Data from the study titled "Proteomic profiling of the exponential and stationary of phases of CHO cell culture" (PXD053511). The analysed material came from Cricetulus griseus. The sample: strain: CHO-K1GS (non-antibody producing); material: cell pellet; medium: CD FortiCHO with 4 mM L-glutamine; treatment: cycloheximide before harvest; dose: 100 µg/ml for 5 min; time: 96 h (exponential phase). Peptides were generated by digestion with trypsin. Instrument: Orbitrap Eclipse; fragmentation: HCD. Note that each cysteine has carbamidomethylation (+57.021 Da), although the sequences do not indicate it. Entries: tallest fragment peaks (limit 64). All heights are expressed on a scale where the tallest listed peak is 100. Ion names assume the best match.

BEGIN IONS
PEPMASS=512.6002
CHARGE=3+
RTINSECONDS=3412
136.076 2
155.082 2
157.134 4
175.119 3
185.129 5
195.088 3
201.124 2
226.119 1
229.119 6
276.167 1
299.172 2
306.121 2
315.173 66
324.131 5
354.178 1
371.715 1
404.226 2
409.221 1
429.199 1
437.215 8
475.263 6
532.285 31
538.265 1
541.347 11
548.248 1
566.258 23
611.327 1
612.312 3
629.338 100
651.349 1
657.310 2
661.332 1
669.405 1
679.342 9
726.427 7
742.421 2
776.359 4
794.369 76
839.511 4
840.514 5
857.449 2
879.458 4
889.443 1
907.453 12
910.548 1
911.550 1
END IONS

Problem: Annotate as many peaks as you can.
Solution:
175.119: y1
276.167: y2
404.226: y3
475.263: y4
532.285: y5
629.338: y6
315.173: y6 2+
742.421: y7
371.715: y7 2+
857.449: y8
195.088: b2
324.131: b3
437.215: b4
566.258: b5
679.342: b6
794.369: b7
907.453: b8
611.327: y6-H2O
612.312: y6-NH3
306.121: b3-H2O
548.248: b5-H2O
661.332: b6-H2O
776.359: b7-H2O
889.443: b8-H2O
409.221: a4
538.265: a5
651.349: a6
879.458: a8
155.082: int. PG
201.124: int. LD-CO
226.119: int. PGA
229.119: int. LD
354.178: int. PGAQ
429.199: int. GELE

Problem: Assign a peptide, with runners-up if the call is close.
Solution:
  HGELELDIPGAQTR, 99%
Probable second peptide in the scan: LALGQPVGLR [z=2] - b2 185.129, y5 541.347, y6 669.405, y7 726.427, y8 839.511, y9 910.548